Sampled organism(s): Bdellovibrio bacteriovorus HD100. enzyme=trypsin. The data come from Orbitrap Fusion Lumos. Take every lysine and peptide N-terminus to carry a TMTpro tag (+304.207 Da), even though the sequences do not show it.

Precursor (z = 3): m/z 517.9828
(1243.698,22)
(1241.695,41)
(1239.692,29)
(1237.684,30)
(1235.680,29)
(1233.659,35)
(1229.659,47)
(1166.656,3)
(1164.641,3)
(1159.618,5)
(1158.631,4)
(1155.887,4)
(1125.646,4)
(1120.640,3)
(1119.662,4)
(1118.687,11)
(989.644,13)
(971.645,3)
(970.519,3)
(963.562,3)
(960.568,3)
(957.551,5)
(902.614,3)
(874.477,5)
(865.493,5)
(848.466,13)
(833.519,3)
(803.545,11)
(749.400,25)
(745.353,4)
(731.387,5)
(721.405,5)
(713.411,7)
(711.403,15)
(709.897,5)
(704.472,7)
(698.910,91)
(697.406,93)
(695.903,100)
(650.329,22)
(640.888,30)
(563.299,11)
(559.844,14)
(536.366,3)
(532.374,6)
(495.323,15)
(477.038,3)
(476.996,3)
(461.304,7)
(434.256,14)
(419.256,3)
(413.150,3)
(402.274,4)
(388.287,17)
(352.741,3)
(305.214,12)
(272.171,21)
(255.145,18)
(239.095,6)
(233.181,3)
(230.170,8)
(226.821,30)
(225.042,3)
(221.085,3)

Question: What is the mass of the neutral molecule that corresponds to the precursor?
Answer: 1550.927 Da = 3 × (m/z − 1.00728).

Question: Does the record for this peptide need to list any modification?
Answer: No modification to report.

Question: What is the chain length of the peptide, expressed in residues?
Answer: Length: 8 residues.

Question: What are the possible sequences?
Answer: EESVVKPR (high, 99%)

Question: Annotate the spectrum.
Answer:
272.171,y2
704.472,y3
352.741,y3++
803.545,y4
402.274,y4++
902.614,y5
989.644,y6
495.323,y6++
1118.687,y7
559.844,y7++
434.256,b1
563.299,b2
650.329,b3
749.400,b4
848.466,b5
640.888,b6++
255.145,y2-NH3
731.387,b4-H2O
721.405,a4
305.214,intact tag